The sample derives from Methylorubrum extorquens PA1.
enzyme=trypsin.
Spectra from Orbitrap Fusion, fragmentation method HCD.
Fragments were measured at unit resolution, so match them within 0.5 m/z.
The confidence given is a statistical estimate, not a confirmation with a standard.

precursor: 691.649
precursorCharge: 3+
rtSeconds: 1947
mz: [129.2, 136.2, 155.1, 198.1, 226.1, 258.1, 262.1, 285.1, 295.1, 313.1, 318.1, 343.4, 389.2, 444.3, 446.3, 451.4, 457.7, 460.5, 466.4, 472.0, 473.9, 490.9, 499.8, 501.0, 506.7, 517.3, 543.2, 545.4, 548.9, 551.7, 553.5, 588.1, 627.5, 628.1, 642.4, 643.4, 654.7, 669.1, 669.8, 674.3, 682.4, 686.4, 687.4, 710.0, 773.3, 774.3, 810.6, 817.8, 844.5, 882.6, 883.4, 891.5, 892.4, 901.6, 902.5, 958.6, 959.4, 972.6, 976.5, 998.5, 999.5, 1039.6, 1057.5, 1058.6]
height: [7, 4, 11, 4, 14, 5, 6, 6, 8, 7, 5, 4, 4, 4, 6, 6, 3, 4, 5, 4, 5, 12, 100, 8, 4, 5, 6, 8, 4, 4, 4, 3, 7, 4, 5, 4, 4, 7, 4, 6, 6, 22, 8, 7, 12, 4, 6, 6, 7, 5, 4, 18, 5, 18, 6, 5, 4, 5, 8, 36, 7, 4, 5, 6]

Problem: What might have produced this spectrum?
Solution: AGEMGGGSGNTGVPGASPAAEGNK
Estimated confidence: almost certain, 99%

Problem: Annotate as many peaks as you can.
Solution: y11++ = 499.8, y11 = 998.5, y7 = 686.4, y10 = 901.6, a11 = 891.5, y8 = 773.3, y6++ = 295.1, b12 = 976.5, y7 iso1 = 687.4, y11 iso1 = 999.5, y9 = 844.5, b5 = 446.3, b3 = 258.1, y3 = 318.1, y8 iso1 = 774.3, b4 = 389.2